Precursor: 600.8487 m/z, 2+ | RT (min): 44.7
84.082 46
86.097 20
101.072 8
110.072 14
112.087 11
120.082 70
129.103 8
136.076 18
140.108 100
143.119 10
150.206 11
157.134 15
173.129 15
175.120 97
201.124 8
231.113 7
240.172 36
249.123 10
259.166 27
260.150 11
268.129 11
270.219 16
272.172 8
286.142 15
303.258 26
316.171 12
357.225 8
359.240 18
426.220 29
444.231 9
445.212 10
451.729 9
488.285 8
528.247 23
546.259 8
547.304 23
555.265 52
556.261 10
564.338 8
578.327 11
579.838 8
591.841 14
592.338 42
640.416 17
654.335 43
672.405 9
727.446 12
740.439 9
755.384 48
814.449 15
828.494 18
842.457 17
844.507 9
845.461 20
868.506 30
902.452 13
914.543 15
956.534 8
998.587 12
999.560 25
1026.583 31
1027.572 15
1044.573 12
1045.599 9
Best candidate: K[+56.0262]MQLRELAR - 0.90
Mods: propionylation on K1
Formula: C51H93N17O14S
Calculated monoisotopic mass: 1199.6809 Da
Precursor mass error: +1.7 ppm
Source protein: Splicing factor 1 (SF1, Q15637)
Species: Homo sapiens
Observed mass: 1199.683 Da
Residues the ladder does not order: K1-M2, L4-R5, L7-A8
Peak identities:
* 175.120 = y1
* 359.240 = y3
* 488.285 = y4
* 316.171 = b2
* 444.231 = b3
* 842.457 = b6
* 1026.583 = b8
* 740.439 = y6-NH3
* 868.506 = y7-NH3
* 999.560 = y8-NH3
* 426.220 = b3-H2O
* 157.134 = a1
* 998.587 = a8
* 591.841 = precursor-H2O 2+
* 592.338 = precursor-NH3 2+
* 86.097 = immonium L/I
* 101.072 = immonium Q
* 112.087 = immonium R-NH3

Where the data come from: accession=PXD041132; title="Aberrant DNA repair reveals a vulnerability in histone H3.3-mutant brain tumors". The origin of the sample is Homo sapiens. Experimental condition: strain: U2OS; material: cells (histone gel bands from total extract). Peptides were generated by digestion with trypsin. Recorded with HCD fragmentation (instrument: Q Exactive HF).